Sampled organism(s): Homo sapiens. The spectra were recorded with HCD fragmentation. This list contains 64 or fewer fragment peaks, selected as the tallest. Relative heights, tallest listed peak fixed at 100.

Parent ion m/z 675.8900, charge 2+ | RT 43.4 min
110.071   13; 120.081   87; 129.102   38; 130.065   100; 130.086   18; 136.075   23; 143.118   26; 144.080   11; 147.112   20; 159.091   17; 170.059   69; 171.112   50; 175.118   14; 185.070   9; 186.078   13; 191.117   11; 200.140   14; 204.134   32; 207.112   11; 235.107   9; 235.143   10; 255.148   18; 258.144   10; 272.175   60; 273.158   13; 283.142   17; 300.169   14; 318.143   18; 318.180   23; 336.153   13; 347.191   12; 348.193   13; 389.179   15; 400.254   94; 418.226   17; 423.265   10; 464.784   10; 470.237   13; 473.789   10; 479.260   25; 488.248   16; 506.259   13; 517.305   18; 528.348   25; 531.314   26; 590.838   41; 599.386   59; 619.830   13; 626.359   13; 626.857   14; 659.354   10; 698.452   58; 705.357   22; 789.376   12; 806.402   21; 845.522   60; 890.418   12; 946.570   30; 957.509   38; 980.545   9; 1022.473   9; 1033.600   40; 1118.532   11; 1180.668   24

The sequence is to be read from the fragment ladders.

The neutral mass calculated from the precursor m/z 675.8900 and charge 2+ is 1349.765 Da.

The y-ion series, read from the C-terminus, with a start of 19.018 (water plus a proton):
y1 147.112: +128.094 = K
y2 204.134: +57.022 = G
y4 400.254: +196.120 = tentatively P + V, order unknown
y5 528.348: +128.094 = K
y6 599.386: +71.038 = A
y7 698.452: +99.066 = V
y8 845.522: +147.070 = F
y9 946.570: +101.048 = T
y10 1033.600: +87.030 = S
y11 1180.668: +147.068 = F
Between the last y ion and the whole peptide (MH+): 170.10 = tentatively A + V, or G + L/I, order unknown

The b-ion series, read from the N-terminus, with a start of 1.007 (one proton):
b2 171.112: +170.105 = tentatively A + V, or G + L/I, order unknown
b3 318.180: +147.068 = F
b5 506.259: +188.079 = tentatively G + M, or S + T, order unknown

Together the steps give <gap 170.105>FSTFVAK<gap 196.120>GK, with each open stretch written as its mass.

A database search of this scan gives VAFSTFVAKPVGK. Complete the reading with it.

170.105 = VA (calculated 170.106)
196.120 = PV (calculated 196.121)
Total: 1349.771 Da calculated, 1349.765 Da from the precursor.

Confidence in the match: 0.99
Annotation: 120.081 -> immonium F, 129.102 -> y_1-H2O, 130.086 -> y_1-NH3, 143.118 -> a_2, 147.112 -> y_1, 171.112 -> b_2, 200.140 -> int(AK), 204.134 -> y_2, 207.112 -> int(FS-CO), 235.107 -> int(FS), 300.169 -> b_3-H2O, 318.143 -> int(FST-H2O), 318.180 -> b_3, 336.153 -> int(FST), 348.193 -> int(TFV), 400.254 -> y_4, 423.265 -> y_8^2, 464.784 -> y_9-H2O^2, 473.789 -> y_9^2, 488.248 -> b_5-H2O, 506.259 -> b_5, 517.305 -> y_10^2, 528.348 -> y_5, 590.838 -> y_11^2, 599.386 -> y_6, 626.359 -> y_12^2, 626.857 -> y_12^2 isotope, 698.452 -> y_7, 845.522 -> y_8, 946.570 -> y_9, 1033.600 -> y_10, 1180.668 -> y_11